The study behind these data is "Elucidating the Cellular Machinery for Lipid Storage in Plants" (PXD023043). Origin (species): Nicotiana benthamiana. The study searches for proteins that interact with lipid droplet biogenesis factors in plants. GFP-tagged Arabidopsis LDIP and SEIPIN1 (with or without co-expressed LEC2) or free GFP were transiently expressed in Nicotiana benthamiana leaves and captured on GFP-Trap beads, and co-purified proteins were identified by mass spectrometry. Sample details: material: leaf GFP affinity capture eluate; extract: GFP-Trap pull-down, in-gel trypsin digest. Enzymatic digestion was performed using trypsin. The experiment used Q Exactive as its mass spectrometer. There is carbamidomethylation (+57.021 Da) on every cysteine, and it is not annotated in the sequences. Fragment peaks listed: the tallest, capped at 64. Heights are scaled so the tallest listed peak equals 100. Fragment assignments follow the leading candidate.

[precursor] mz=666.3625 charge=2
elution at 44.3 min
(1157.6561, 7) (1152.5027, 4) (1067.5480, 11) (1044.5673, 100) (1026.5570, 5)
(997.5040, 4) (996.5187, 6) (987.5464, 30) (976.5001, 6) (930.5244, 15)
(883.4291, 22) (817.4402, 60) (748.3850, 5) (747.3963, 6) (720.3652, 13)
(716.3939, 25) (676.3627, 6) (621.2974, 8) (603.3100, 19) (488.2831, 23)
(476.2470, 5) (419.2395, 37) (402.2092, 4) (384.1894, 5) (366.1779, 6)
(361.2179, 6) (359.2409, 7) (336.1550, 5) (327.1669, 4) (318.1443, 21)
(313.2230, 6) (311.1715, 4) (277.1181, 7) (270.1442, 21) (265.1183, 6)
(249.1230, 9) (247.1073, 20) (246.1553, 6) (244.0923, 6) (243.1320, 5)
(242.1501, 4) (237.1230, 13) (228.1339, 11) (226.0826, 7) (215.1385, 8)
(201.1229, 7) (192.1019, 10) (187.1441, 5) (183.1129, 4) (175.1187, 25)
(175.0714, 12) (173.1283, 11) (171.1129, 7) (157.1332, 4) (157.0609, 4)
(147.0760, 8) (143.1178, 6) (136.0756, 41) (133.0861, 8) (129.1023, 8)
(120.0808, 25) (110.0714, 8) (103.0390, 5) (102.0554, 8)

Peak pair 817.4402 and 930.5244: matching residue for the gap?
Taking the difference yields 113.0842, in agreement with leucine or isoleucine (L/I), residue mass 113.0841.

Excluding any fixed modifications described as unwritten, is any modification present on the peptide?
None.

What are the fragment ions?
  102.0554 imm(E)
  143.1178 internal-IG-CO
  147.0760 a2
  157.0609 b2-H2O
  171.1129 internal-IG
  173.1283 internal-SI-CO
  175.0714 b2
  175.1187 y1
  183.1129 internal-SI-H2O
  187.1441 internal-LT-CO
  201.1229 internal-SI
  215.1385 internal-LT
  228.1339 internal-IGG
  243.1320 internal-EL
  246.1553 y2
  270.1442 b3-H2O
  327.1669 b4-H2O
  359.2409 y3
  384.1894 b5-H2O
  488.2831 y4
  603.3100 y5
  716.3939 y6
  817.4402 y7
  930.5244 y8
  987.5464 y9
  1026.5570 y10-H2O
  1044.5673 y10
  1157.6561 y11

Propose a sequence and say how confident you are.
SSIGGLTLDELAR (0.99)
Probable second peptide in the scan: YTALYVSDPFR (2+, m/z 666.34): b2 265.1183, b3 336.1550, y3 419.2395, y5 621.2974, y6 720.3652, y7 883.4291, y8 996.5187, y9 1067.5480